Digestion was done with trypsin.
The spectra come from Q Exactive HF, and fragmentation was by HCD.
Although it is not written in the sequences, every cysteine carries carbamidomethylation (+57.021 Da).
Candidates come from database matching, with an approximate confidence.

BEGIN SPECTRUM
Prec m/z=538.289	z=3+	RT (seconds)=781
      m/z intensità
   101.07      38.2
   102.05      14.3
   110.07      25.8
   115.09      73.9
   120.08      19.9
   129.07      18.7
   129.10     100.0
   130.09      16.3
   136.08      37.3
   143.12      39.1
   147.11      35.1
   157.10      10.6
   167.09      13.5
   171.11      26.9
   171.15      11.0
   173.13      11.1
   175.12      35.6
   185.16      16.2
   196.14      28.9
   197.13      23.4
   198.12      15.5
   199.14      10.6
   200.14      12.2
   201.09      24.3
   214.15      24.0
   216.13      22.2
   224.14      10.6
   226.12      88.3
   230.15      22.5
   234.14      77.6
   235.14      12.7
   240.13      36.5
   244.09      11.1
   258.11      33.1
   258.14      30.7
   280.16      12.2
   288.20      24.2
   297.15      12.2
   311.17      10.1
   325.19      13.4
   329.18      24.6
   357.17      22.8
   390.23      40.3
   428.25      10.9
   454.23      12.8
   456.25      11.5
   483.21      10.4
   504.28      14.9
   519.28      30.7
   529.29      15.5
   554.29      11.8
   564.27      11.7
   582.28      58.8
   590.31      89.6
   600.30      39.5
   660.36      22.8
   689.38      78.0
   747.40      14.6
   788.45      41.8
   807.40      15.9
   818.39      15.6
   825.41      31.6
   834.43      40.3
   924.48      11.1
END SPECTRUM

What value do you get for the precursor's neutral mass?
Neutral mass = 3 × (m/z − 1.00728) = 1611.845 Da.

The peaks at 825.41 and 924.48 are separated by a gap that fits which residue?
Gap of 99.07 observed, consistent with residue mass 99.07 for valine (V).

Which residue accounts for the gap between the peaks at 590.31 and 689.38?
Difference 99.07, in line with valine (V) (residue mass 99.07).

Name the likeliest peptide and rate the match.
EKVDGAPQVVAEGVSK
Confidence: 99%

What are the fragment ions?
{"y1-H2O": 129.10, "y6": 590.31, "internal-GAP": 226.12, "y7": 689.38, "y2": 234.14, "b6-H2O": 582.28, "y8": 788.45, "y4": 390.23, "b6": 600.30, "immonium Q": 101.07, "b2-H2O": 240.13, "y1": 147.11, "internal-AEG": 258.11, "b8": 825.41, "b2": 258.14, "y5": 519.28, "internal-VAEG": 357.17, "a2": 230.15, "y2-H2O": 216.13, "y1-NH3": 130.09, "b8-H2O": 807.40, "a1": 102.05, "internal-PQV": 325.19, "b4-H2O": 454.23, "internal-APQ": 297.15, "internal-DGA": 244.09, "b9": 924.48}

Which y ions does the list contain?
y1, y2, y4, y5, y6, y7 and y8.

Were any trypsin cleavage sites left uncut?
1 missed, following K2.

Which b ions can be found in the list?
b2, b6, b8 and b9.